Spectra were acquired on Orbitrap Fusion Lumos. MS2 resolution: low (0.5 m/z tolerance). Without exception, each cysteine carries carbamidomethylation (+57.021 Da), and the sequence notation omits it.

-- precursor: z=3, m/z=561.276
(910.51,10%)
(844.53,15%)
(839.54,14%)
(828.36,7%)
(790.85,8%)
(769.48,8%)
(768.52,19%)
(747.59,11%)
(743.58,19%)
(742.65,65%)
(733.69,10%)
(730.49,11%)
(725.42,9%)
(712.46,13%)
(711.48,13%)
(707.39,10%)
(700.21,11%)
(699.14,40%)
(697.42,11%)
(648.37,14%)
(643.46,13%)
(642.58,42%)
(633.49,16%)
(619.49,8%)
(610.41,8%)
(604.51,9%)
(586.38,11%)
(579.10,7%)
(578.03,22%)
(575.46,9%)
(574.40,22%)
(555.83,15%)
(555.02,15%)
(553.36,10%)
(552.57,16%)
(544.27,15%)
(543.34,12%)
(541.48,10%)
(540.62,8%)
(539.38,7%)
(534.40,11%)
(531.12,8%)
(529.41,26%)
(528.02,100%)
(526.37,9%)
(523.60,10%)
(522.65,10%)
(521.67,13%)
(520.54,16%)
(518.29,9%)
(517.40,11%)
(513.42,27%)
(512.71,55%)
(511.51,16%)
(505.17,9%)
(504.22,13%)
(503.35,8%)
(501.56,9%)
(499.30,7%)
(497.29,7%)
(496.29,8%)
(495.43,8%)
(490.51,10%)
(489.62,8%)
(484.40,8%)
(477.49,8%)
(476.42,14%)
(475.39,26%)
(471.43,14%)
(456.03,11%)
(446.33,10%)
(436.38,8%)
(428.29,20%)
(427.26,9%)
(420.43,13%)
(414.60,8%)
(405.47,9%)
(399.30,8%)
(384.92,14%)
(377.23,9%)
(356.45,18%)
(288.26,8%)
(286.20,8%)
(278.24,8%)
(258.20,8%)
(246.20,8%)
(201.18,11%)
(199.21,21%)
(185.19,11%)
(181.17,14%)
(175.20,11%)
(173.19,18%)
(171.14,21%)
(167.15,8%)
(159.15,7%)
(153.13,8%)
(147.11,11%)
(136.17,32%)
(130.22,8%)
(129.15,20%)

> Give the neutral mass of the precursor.
1680.806 Da, calculated as (m/z − 1.00728) × 3.

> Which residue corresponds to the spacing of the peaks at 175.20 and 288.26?
The observed gap, 113.06, agrees with the residue mass of leucine or isoleucine (L/I), 113.08.

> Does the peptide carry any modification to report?
Yes. To be listed: phosphorylation on S8.

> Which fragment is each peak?
y9-H3PO4²⁺	512.71
y4	529.41
b2	171.14
y1	175.20
y8²⁺	526.37
y2	288.26
b2-H2O	153.13
b8-H3PO4²⁺	414.60
b8-H3PO4	828.36

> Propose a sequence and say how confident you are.
VAEMEAQS[+79.9663]RALQLR
Est. probability: 99%

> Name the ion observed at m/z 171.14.
The ion b2 accounts for m/z 171.14: the first 2 residues (VA), charge 1+.